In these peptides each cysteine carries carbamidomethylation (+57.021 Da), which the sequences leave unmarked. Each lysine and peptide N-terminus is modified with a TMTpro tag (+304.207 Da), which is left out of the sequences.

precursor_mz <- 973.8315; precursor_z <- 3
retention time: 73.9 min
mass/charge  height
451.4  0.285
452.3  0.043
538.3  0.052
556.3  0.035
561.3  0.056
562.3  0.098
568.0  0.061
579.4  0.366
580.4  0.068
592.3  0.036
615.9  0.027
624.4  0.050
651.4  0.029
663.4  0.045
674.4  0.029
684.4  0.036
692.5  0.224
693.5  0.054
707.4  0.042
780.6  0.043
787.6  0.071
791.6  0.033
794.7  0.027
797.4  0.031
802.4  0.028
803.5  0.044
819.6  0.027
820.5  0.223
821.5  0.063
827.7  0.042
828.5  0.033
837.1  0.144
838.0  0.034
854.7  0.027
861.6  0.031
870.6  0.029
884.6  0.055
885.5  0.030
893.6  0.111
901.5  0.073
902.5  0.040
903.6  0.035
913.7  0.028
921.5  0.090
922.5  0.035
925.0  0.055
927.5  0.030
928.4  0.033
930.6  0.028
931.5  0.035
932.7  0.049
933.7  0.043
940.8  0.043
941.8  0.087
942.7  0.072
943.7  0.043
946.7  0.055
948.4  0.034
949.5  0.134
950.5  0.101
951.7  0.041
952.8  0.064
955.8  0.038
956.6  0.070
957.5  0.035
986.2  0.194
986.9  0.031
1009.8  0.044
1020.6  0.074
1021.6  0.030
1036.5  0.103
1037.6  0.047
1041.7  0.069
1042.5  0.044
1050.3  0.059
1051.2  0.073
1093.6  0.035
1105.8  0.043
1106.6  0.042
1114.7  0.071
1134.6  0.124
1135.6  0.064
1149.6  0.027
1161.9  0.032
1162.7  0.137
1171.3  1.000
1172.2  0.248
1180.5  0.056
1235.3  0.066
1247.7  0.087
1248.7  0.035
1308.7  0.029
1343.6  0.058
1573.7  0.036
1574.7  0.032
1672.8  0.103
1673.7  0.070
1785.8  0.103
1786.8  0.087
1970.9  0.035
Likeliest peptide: SAEDLTDGSYDDVLNAEQLQK
Assignment confidence: confident, 99%
Lower-ranked matches: none in contention
Mods: only the fixed ones
Calculated mass: 2918.4642 Da
Intensity explained: 59%
Peak identities: 451.4 (y1), 452.3 (y1 13C), 562.3 (y2-NH3), 579.4 (y2), 580.4 (y2 13C), 592.3 (b3), 692.5 (y3), 693.5 (y3 13C), 707.4 (b4), 820.5 (y4), 821.5 (y4 13C), 837.1 (b13 2+), 870.6 (y12 2+), 893.6 (b14 2+), 921.5 (b6), 922.5 (b6 13C), 949.5 (y5), 986.2 (b16 2+), 1020.6 (y6), 1021.6 (y6 13C), 1036.5 (b7), 1037.6 (b7 13C), 1093.6 (b8), 1134.6 (y7), 1135.6 (y7 13C), 1171.3 (b19 2+), 1180.5 (b9), 1247.7 (y8), 1248.7 (y8 13C), 1343.6 (b10), 1573.7 (b12), 1574.7 (b12 13C), 1672.8 (b13), 1673.7 (b13 13C), 1785.8 (b14), 1786.8 (b14 13C), 1970.9 (b16)

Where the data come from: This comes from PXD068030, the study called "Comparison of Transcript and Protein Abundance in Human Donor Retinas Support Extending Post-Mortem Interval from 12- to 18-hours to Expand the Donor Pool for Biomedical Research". Sampled organism(s): Homo sapiens. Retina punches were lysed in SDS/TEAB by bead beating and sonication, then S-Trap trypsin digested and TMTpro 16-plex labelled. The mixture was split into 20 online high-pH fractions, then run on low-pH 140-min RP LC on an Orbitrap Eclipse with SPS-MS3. Conditions of this sample: material: retina (macular punch inferior to fovea); mixed in multiplex: post-mortem interval 12 h and 18 h, 7 donors; fraction: high pH fraction 20% acetonitrile. The protease used was trypsin. MS2 spectra: CID, acquired on Orbitrap Eclipse. Fragment m/z values are accurate only to about 0.5.